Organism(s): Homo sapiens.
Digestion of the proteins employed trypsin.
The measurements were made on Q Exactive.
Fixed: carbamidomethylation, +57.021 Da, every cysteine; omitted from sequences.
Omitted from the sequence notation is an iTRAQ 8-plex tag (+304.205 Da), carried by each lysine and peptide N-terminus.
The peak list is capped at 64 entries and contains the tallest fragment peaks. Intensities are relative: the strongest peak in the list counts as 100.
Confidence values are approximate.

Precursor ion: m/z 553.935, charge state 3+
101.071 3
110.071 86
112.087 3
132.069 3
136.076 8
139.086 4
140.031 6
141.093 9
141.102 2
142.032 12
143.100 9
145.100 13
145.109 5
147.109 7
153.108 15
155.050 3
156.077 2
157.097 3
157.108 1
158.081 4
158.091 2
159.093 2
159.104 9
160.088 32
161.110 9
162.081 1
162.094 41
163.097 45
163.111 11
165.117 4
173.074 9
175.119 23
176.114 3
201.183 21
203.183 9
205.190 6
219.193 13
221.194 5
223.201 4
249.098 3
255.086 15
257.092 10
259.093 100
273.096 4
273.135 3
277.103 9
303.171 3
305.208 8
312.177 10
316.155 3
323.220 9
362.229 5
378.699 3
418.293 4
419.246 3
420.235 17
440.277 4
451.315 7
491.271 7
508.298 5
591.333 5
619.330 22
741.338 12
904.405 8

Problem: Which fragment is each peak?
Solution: 175.12: y1 +R, 312.18: y2 +H, 741.34: y6, 904.41: y7 +Y, 420.24: b1 +D, 491.27: b2 +A, 619.33: b3 +Q, 378.70: b4++ +H, 157.11: y1-H2O, 158.09: y1-NH3, 591.33: a3, 101.07: Imm-Q, 110.07: Imm-H, 112.09: Imm-R-NH3, 136.08: Imm-Y, 159.09: Imm-W, 305.21: intact tag

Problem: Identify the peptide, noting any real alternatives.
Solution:
1. DAQHYGGWEHR: 0.99

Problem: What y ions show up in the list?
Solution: y1, y2, y6 and y7.